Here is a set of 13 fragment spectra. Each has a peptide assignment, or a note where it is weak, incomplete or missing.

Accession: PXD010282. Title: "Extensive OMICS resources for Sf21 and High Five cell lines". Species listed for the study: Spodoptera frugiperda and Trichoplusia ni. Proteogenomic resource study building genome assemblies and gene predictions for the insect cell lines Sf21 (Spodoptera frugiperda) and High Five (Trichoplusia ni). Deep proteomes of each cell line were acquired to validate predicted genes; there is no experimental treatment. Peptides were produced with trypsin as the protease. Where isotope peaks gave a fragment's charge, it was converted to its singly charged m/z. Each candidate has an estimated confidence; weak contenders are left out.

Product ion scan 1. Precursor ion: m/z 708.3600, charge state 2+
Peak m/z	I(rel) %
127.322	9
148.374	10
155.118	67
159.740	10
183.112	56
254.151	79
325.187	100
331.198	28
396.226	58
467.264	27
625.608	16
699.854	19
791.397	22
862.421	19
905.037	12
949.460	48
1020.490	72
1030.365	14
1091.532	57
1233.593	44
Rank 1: not identified

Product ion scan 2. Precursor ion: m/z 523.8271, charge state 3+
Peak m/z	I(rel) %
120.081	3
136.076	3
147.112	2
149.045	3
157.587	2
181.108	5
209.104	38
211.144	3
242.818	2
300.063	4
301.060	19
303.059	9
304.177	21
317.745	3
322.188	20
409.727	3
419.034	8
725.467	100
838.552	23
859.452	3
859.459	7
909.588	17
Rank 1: no peptide assigned

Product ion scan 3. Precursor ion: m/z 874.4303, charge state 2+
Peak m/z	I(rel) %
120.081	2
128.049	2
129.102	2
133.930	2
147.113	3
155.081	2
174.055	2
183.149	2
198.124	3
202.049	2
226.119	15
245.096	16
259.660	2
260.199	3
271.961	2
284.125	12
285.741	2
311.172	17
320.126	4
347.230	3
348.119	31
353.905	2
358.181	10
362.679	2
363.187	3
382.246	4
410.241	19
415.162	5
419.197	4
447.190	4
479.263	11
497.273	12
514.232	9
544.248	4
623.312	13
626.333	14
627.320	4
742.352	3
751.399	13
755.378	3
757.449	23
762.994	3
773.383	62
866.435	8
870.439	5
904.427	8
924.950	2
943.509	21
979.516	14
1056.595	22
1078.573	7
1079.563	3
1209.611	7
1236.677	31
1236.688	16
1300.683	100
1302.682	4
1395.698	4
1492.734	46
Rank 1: unknown

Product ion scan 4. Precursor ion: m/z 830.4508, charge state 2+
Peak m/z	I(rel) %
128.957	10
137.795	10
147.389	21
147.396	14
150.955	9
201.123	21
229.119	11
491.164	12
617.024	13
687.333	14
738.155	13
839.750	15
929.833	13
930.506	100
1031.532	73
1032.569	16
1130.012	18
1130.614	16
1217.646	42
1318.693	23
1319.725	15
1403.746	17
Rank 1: EVLTSVTPAAVSGVSSR
Confidence in the match: strong, 90%
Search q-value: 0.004
Order not fixed by the main ion series: E1-V2, P8-R17
Peak assignments: {"201.123": "a2", "229.119": "b2", "930.506": "y10", "1031.532": "y11", "1130.614": "y12", "1217.646": "y13", "1318.693": "y14"}

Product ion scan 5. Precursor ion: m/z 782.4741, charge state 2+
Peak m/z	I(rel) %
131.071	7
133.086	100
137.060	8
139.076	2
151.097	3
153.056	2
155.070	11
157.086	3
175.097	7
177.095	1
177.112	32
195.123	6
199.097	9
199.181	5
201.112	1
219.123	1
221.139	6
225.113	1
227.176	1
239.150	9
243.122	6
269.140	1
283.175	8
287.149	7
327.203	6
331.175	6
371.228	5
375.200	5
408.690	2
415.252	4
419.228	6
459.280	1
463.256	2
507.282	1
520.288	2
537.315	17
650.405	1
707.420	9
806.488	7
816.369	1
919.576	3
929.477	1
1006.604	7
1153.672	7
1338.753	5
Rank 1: not identified

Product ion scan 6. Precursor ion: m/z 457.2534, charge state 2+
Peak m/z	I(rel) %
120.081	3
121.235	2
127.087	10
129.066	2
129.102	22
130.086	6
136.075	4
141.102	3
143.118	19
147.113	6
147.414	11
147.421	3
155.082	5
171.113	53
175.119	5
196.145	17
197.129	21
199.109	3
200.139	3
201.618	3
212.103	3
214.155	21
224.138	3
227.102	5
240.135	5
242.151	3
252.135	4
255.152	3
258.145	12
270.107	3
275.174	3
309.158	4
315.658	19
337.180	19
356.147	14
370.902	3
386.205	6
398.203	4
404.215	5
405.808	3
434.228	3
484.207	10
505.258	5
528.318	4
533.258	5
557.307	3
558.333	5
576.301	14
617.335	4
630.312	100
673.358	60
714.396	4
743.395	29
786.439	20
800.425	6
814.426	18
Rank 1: VALPEEQK
Confidence in the match: very strong, 99%
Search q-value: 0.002
Order not fixed by the main ion series: none
Peak assignments: {"129.102": "y1-H2O", "130.086": "y1-NH3", "143.118": "a2", "147.113": "y1", "171.113": "b2", "199.109": "internal PE-CO", "227.102": "internal PE", "258.145": "y2-NH3", "275.174": "y2", "315.658": "y5(2+)", "356.147": "internal PEE", "386.205": "y3-H2O", "404.215": "y3", "484.207": "internal PEEQ", "533.258": "y4", "630.312": "y5", "743.395": "y6", "814.426": "y7"}

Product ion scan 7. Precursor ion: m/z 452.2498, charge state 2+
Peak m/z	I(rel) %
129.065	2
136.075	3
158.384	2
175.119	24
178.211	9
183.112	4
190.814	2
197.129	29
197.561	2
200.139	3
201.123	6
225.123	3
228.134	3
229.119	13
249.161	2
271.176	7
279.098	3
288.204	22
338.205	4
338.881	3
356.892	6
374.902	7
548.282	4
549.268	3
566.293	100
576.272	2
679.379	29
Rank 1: (-17.03)-QILDYIR
Confidence in the match: moderate, 65%
Alternatives: something else (very weak, 35%)
Peak assignments: {"136.075": "immonium Y", "175.119": "y1", "197.129": "a2", "201.123": "internal LD-CO", "225.123": "b2", "229.119": "internal LD", "271.176": "y2-NH3", "279.098": "internal DY", "288.204": "y2", "338.205": "b3", "548.282": "y4-H2O", "549.268": "y4-NH3", "566.293": "y4", "679.379": "y5"}

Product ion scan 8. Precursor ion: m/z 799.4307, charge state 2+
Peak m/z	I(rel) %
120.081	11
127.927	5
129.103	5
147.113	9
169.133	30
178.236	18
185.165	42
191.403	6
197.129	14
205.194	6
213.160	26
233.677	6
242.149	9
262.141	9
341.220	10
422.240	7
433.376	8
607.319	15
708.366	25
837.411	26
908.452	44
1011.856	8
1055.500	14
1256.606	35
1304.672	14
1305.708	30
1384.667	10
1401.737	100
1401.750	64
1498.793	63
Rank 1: unassigned

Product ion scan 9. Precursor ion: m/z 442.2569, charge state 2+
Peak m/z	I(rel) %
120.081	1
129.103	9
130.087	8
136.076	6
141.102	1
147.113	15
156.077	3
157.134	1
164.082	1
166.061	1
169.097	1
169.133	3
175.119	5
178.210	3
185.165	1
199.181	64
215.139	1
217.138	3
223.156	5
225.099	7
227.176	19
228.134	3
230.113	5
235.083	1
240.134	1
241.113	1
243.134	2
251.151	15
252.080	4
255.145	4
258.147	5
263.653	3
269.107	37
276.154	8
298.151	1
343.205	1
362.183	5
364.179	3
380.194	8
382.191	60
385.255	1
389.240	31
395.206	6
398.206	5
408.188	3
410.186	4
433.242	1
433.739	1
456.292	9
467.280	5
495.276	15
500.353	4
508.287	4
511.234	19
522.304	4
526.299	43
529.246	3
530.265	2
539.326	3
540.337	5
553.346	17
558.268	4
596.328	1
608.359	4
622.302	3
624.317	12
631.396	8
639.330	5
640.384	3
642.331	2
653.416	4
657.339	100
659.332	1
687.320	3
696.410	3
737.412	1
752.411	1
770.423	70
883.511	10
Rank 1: LLMHLEK
Confidence in the match: strong, 95%
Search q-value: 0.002
Order not fixed by the main ion series: none
Peak assignments: {"129.103": "y1-H2O", "130.087": "y1-NH3", "147.113": "y1", "199.181": "a2", "215.139": "internal LE-CO", "223.156": "internal HL-CO", "227.176": "b2", "241.113": "internal MH-CO", "243.134": "internal LE", "251.151": "internal HL", "258.147": "y2-H2O", "263.653": "y4(2+)", "269.107": "internal MH", "276.154": "y2", "362.183": "internal HLE-H2O", "380.194": "internal HLE", "382.191": "internal LMH", "389.240": "y3", "467.280": "a4", "495.276": "b4", "508.287": "y4-H2O", "511.234": "internal MHLE", "526.299": "y4", "608.359": "b5", "639.330": "y5-H2O", "657.339": "y5", "752.411": "y6-H2O", "770.423": "y6", "883.511": "prec"}

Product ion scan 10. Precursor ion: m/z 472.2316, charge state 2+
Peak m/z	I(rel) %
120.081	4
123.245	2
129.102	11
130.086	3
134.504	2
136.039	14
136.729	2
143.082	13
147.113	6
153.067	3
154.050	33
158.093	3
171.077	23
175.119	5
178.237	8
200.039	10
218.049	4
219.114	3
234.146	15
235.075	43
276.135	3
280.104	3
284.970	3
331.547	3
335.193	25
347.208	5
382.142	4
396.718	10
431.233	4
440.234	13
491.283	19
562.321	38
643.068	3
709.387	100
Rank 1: SM(+15.99)FAGVTSK
Confidence in the match: strong, 95%
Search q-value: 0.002
Order not fixed by the main ion series: S1-M2, G5-V6
Peak assignments: {"120.081": "immonium F", "129.102": "y1-H2O", "130.086": "y1-NH3", "147.113": "y1", "171.077": "b2-CH4SO", "219.114": "internal FA", "234.146": "y2", "235.075": "b2", "276.135": "internal FAG", "335.193": "y3", "382.142": "b3", "440.234": "prec-CH4SO(2+)", "491.283": "y5", "562.321": "y6", "709.387": "y7"}

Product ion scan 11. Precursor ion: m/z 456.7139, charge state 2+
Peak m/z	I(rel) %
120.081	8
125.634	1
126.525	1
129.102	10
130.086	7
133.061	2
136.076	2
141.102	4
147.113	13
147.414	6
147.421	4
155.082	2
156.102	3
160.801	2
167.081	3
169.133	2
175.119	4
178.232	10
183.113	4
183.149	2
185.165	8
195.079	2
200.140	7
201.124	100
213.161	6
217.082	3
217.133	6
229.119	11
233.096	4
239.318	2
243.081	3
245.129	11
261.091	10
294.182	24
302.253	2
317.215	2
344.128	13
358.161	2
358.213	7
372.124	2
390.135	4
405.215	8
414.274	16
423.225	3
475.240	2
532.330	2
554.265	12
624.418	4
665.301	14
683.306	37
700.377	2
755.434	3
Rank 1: unknown

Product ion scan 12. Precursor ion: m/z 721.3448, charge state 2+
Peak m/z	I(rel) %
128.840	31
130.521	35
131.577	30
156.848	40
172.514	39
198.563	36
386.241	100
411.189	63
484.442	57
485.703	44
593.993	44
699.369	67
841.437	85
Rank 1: AAEEAEAAPSEPAAK
Confidence in the match: weak, 60%
Alternatives: something else (weak, 40%)
Peak assignments: {"386.241": "y4", "411.189": "internal PSEP", "699.369": "y7", "841.437": "y9"}

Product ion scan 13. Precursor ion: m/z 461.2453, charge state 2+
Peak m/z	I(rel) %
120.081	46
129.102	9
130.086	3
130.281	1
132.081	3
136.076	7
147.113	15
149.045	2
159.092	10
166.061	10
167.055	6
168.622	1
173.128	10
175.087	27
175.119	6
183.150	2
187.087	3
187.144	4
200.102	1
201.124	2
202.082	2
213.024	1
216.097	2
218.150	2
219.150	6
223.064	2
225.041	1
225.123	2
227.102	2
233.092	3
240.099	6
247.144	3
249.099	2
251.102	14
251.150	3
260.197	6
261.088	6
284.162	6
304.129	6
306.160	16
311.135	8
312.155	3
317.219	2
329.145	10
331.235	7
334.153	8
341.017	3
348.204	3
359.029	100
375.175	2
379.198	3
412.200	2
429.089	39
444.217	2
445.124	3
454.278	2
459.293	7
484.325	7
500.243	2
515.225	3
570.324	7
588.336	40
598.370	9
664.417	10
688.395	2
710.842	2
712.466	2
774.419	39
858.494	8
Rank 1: FWEQALK
Confidence in the match: strong, 95%
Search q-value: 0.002
Order not fixed by the main ion series: none
Peak assignments: {"120.081": "immonium F", "129.102": "y1-H2O", "130.086": "y1-NH3", "147.113": "y1", "159.092": "immonium W", "260.197": "y2", "306.160": "a2", "311.135": "internal EQA-H2O", "329.145": "internal EQA", "331.235": "y3", "334.153": "b2", "379.198": "y6-NH3(2+)", "459.293": "y4", "515.225": "internal WEQA", "570.324": "y5-H2O", "588.336": "y5", "774.419": "y6"}